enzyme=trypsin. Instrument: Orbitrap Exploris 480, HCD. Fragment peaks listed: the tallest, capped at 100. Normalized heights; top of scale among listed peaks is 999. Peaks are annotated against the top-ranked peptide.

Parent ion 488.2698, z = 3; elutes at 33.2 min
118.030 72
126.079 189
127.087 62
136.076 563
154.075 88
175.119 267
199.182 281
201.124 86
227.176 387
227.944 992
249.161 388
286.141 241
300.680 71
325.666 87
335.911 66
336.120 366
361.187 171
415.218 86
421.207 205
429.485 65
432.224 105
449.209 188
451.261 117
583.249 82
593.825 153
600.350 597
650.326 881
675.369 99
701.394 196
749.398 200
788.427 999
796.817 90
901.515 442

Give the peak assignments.
y1 +R: 175.119
y5: 600.350
y5 2+: 300.680
y6 +T: 701.394
y7 +S: 788.427
y8 +I: 901.515
y8 2+: 451.261
y11 2+ +GDI: 593.825
b4: 449.209
b6 +II: 675.369
a2: 249.161
a4: 421.207
internal-II-CO: 199.182
internal-IS: 201.124
internal-II: 227.176
internal-GDI: 286.141
internal-YGD: 336.120
immonium Y: 136.076

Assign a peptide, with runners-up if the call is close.
#1 IYGDIISTPAKER - 99%

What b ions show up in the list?
b4 and b6.

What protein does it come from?
Succinate-semialdehyde dehydrogenase (Aldh5a1, A0AAX6PBK3, Heterocephalus glaber), residues 153 to 165 (other genes whose proteins hold it: 1).

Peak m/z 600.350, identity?
m/z 600.350 is y5: the last 5 residues (PAKER), charge 1+.